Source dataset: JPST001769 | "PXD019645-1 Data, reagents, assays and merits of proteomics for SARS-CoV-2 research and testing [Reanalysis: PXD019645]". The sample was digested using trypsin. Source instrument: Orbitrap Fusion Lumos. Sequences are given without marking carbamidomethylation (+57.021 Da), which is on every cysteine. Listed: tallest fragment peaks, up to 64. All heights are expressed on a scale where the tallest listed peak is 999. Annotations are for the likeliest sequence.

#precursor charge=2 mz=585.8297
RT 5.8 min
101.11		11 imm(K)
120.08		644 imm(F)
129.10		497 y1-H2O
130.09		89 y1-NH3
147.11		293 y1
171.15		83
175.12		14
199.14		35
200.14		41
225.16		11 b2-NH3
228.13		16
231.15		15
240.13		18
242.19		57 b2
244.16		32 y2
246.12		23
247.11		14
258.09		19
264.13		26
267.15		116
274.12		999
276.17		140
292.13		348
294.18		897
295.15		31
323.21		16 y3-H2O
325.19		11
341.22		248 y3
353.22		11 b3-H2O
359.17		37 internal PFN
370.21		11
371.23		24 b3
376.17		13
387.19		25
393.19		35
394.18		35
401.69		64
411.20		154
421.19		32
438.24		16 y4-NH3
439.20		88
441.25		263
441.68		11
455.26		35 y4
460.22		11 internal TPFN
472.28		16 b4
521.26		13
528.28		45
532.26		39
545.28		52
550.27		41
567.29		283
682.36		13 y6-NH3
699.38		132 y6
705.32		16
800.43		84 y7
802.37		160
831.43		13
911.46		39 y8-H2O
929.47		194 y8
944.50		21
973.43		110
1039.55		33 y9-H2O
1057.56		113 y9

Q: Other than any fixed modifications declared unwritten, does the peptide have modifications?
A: No.

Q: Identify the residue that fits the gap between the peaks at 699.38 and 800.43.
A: The spacing of 101.05 matches threonine (T), whose residue mass is 101.05.

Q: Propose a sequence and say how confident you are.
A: LKETPFNPPK
Chance of being right: 99%

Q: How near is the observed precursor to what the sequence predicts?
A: Referenced to the computed m/z of 585.8295, the error is +0.3 ppm.

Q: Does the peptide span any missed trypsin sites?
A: Cleavage was missed after K2, for a total of 1.